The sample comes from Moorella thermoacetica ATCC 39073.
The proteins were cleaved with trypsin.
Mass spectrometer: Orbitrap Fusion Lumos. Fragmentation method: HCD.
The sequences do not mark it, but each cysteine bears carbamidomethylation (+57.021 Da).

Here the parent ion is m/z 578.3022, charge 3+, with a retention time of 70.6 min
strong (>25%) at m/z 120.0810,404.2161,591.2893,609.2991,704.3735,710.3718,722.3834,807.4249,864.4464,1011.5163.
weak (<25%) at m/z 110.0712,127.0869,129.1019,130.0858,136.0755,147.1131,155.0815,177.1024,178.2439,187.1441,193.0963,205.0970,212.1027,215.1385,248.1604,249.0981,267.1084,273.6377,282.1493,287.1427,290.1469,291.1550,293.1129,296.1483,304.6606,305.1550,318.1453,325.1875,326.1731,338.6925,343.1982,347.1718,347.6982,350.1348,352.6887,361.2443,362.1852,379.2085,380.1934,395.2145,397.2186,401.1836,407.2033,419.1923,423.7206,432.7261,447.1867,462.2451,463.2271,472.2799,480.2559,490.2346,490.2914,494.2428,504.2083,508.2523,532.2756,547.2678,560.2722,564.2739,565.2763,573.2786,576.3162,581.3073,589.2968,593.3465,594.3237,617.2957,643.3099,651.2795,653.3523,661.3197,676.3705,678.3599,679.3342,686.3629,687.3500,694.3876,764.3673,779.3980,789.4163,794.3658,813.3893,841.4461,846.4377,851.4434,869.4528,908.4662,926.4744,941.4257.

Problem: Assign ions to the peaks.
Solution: 110.0712 = H immonium | 120.0810 = F immonium | 127.0869 = internal-GP-CO | 129.1019 = y1-H2O | 130.0858 = y1-NH3 | 136.0755 = Y immonium | 147.1131 = y1 | 155.0815 = internal-GP | 177.1024 = internal-FG-CO | 187.1441 = internal-TL-CO | 205.0970 = internal-FG | 212.1027 = internal-GPG | 215.1385 = internal-TL | 248.1604 = y2 | 249.0981 = b2-H2O | 267.1084 = b2 | 293.1129 = internal-YE | 296.1483 = b5-H2O^2+ | 305.1550 = b5^2+ | 318.1453 = internal-PGY | 325.1875 = internal-LQT-H2O | 343.1982 = internal-LQT | 350.1348 = internal-GYE | 352.6887 = b6-H2O^2+ | 361.2443 = y3 | 362.1852 = b3-H2O | 379.2085 = internal-HLQ | 380.1934 = b3 | 395.2145 = y7-H2O^2+ | 404.2161 = y7^2+ | 423.7206 = y8-H2O^2+ | 432.7261 = y8^2+ | 447.1867 = internal-PGYE | 472.2799 = y4-H2O | 480.2559 = a4 | 490.2914 = y4 | 508.2523 = b4 | 560.2722 = internal-PGYEL | 581.3073 = a5 | 591.2893 = b5-H2O | 609.2991 = b5 | 653.3523 = y5 | 661.3197 = internal-PGYELT | 694.3876 = a6 | 704.3735 = b6-H2O | 710.3718 = y6 | 722.3834 = b6 | 789.4163 = y7-H2O | 807.4249 = y7 | 846.4377 = y8-H2O | 851.4434 = b7-H2O | 864.4464 = y8 | 869.4528 = b7 | 908.4662 = b8-H2O | 926.4744 = b8 | 1011.5163 = y9

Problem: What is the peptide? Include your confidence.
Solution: EHLQTLFGPGYELTK
Confidence: very strong
Competing matches: n/a